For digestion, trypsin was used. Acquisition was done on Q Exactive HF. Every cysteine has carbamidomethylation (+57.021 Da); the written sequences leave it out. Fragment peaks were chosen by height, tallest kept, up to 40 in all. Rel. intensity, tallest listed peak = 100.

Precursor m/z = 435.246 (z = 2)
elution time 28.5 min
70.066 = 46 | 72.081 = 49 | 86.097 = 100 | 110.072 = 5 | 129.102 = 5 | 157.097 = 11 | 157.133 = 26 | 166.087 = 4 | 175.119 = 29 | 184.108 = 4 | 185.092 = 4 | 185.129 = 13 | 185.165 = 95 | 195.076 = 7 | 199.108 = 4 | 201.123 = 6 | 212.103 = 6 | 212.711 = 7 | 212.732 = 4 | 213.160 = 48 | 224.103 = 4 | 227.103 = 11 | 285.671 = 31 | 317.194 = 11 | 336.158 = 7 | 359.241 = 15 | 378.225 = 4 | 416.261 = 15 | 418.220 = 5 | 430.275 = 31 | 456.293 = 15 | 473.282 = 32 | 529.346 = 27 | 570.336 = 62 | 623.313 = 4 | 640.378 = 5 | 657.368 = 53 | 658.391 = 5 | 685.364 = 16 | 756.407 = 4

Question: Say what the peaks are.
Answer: y1 +R = 175.119, y3 +AL = 359.241, y4 +P = 456.293, y5 +N = 570.336, y5²⁺ = 285.671, y6 +D = 685.364, y7 +A = 756.407, b2 +LA = 185.129, a2 = 157.133, internal-NP-CO = 184.108, internal-NP = 212.103, immonium P = 70.066, immonium L/I = 86.097

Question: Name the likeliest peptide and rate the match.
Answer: LADNPALR
Assignment confidence: fairly confident
Likely co-fragmented peptide: VLSPGVAAR (2+, m/z 435.26): b2 = 213.160, y3 = 317.194, y4 = 416.261, y5 = 473.282, y7 = 657.368